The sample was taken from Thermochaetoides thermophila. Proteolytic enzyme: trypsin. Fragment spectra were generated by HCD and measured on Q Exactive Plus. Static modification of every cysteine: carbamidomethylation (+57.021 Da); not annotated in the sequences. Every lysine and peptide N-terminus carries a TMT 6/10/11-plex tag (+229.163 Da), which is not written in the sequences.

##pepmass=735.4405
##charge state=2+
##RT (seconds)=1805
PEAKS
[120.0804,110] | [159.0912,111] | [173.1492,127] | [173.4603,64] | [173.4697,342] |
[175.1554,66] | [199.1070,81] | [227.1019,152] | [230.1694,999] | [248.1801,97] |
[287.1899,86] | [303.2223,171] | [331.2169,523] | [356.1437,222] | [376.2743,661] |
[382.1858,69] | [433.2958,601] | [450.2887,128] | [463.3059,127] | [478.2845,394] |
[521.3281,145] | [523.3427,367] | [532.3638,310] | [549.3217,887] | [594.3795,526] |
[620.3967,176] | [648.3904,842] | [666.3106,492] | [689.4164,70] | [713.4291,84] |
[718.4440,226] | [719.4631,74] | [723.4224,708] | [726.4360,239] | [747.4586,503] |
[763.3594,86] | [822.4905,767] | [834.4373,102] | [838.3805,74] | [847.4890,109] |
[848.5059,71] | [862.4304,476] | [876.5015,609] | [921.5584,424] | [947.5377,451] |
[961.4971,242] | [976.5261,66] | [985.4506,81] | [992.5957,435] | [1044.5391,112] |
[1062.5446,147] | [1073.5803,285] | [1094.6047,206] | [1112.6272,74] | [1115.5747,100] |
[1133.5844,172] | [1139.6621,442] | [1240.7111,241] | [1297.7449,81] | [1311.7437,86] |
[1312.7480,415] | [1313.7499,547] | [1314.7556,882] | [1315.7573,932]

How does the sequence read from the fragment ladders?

With a charge of 2+, the precursor at m/z 735.4405 amounts to 1468.866 Da as a neutral molecule.

y-ion series, C-terminus onward, starting at 19.018 (water plus a proton):
y1 376.2743: +357.2565 = K(+229.16)
y2 523.3427: +147.0684 = F
y3 594.3795: +71.0368 = A
y4 723.4224: +129.0429 = E
y5 822.4905: +99.0681 = V
y6 921.5584: +99.0679 = V
y7 992.5957: +71.0373 = A
y8 1139.6621: +147.0664 = F
Remainder from the last y ion to MH+: 330.21 = T with the terminal +229.16

The b series is read from the N-terminus and starts from a proton (1.007):
b1 331.2169: +330.2096 = T with the terminal +229.16
b2 478.2845: +147.0676 = F
b3 549.3217: +71.0372 = A
b4 648.3904: +99.0687 = V
b5 747.4586: +99.0682 = V
b6 876.5015: +129.0429 = E
b7 947.5377: +71.0362 = A
b8 1094.6047: +147.0670 = F
Delta mass, final b ion to full peptide (MH+ minus water): 357.26 = K(+229.16)

The peptide matched here is TFAVVEAFK; its mass is calculated as 1468.870 Da.

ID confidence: very strong
Explained peaks: 120.0804 (imm F), 230.1694 (cleaved tag), 303.2223 (a1), 331.2169 (b1), 376.2743 (y1), 450.2887 (a2), 478.2845 (b2), 521.3281 (a3), 523.3427 (y2), 549.3217 (b3), 594.3795 (y3), 620.3967 (a4), 648.3904 (b4), 719.4631 (a5), 723.4224 (y4), 726.4360 (precursor-H2O++), 747.4586 (b5), 822.4905 (y5), 848.5059 (a6), 876.5015 (b6), 921.5584 (y6), 947.5377 (b7), 992.5957 (y7), 1094.6047 (b8), 1139.6621 (y8)
Likely co-fragmented peptide: FCEPVVTAPEEWVGK (3+), giving 433.2958 (y2), 532.3638 (y3), 666.3106 (b3), 718.4440 (y4), 763.3594 (b4), 847.4890 (y5), 862.4304 (b5), 961.4971 (b6), 976.5261 (y6), 1062.5446 (b7), 1073.5803 (y7), 1133.5844 (b8)